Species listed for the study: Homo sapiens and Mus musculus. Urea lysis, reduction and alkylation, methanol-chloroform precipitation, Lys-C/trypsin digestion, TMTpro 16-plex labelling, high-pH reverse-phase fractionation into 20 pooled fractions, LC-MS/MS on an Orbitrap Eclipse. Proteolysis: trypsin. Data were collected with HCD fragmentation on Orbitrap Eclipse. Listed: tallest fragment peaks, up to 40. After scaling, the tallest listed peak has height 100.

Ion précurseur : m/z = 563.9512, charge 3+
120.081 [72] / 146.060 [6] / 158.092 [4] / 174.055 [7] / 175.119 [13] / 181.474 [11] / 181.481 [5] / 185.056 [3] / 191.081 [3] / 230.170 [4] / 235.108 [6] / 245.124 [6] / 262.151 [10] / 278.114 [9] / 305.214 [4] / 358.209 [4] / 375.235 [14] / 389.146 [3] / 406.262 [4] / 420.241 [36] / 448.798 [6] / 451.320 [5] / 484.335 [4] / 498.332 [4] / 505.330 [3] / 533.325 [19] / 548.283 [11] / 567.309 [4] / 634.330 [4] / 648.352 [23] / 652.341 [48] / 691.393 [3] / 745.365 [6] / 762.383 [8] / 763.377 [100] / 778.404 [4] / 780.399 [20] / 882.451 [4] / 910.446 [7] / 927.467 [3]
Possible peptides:
1. [+304.2071]-DLDDFQSW[+3.9949]LSR, probability 90%
Theoretical neutral mass: 1688.8331 Da
Error: -0.8 ppm
Cleavages seen: 9 of 10
Assigned peaks:
175.119 y1
262.151 y2
375.235 y3
652.341 y5
780.399 y6
927.467 y7
420.241 b1
533.325 b2
648.352 b3
763.377 b4
910.446 b5
158.092 y1-NH3
245.124 y2-NH3
358.209 y3-NH3
548.283 y4-NH3
634.330 y5-H2O
762.383 y6-H2O
745.365 b4-H2O
505.330 a2
882.451 a5
278.114 internal-SW[+3.9949]
120.081 imm. F
305.214 cleaved tag